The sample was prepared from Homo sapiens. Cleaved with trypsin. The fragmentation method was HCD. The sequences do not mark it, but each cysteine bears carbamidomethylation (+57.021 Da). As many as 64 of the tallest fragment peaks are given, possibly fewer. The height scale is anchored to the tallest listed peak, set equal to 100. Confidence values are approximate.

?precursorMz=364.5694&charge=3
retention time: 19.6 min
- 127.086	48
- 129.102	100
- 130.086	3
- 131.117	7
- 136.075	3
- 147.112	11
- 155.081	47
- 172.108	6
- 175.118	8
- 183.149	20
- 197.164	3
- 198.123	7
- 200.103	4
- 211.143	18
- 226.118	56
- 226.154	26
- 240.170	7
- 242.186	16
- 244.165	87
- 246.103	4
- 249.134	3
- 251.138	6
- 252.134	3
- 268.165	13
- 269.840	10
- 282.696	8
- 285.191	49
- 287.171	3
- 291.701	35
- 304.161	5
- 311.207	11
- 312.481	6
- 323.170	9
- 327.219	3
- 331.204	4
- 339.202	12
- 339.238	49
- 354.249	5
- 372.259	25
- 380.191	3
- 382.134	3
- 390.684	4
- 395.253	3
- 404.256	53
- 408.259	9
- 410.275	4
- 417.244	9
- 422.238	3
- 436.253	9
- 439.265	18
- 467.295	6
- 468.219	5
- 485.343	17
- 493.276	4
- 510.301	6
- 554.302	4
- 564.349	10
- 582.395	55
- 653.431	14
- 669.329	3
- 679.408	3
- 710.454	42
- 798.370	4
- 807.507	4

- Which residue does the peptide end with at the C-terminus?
  K, lysine.

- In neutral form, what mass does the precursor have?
  Mass (neutral) 1090.686 Da, computed as (m/z − 1.00728) × 3.

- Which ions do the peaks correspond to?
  {"129.102": "a1", "244.165": "y2", "226.118": "int PGA", "582.395": "y5", "404.256": "y8++", "339.238": "int PLK", "285.191": "b2", "127.086": "int PG-CO", "155.081": "int PG", "710.454": "y7", "291.701": "y5++", "226.154": "y2-H2O", "372.259": "y3", "183.149": "int PL-CO", "211.143": "int PL", "439.265": "b4", "485.343": "y4", "242.186": "int LK", "653.431": "y6", "268.165": "b2-NH3", "339.202": "int GAPL", "147.112": "y1", "564.349": "int PGAPLK", "269.840": "y8+++", "323.170": "int PGAP", "436.253": "int PGAPL", "510.301": "b5", "354.249": "a3", "410.275": "int APLK", "493.276": "b5-NH3", "807.507": "y8", "422.238": "b4-NH3", "130.086": "y1-NH3", "327.219": "y6++"}

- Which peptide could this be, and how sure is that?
  - (carb)-LKPGAPLKPK, probability 99%